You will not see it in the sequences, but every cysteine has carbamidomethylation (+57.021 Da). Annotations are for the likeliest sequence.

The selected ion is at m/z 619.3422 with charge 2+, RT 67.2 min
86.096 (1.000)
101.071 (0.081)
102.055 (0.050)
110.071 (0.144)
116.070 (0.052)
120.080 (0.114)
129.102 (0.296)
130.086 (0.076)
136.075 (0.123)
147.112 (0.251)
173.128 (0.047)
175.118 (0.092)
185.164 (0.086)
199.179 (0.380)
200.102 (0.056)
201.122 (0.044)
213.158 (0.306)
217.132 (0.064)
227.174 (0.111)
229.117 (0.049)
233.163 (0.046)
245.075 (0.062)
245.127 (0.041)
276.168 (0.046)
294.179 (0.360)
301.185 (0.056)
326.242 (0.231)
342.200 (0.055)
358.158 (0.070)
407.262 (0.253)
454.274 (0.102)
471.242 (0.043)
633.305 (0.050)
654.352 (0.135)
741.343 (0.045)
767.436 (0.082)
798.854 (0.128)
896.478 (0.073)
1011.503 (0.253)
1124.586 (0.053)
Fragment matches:
86.096: imm. L/I
199.179: a2+
129.102: y1-H2O+
1011.503: y9+
147.112: y1+
110.071: imm. H
654.352: y6+
227.174: b2+
454.274: y4+
767.436: y7+
130.086: y1-NH3+
896.478: y8+
358.158: internal LDE
245.075: internal DE
342.200: b3+
1124.586: y10+
102.055: imm. E
229.117: internal LD
201.122: internal LD-CO
471.242: b4+
First choice: ILDEIAEHGIK
Estimated confidence: confident
Elemental formula: C55H92N14O18; Precursor error: -1.3 ppm; Explained intensity: 59%; Backbone bonds with an ion: 7 of 10; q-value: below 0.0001; Protein match: Septin (zgc:63587, A0A671TLZ5); Species: Sparus aurata; Measured neutral mass: 1236.670 Da; Order taken from the database: A6-E7, H8-I10

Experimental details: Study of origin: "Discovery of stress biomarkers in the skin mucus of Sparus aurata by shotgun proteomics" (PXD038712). The sample material stems from Sparus aurata. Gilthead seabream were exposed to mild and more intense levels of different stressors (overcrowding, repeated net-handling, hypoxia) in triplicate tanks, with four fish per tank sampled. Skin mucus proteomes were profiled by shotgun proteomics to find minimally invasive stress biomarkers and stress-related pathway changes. Recorded for this sample: material: skin mucus; treatment: repeated net-handling. The proteins had been digested by trypsin. Instrument = Q Exactive.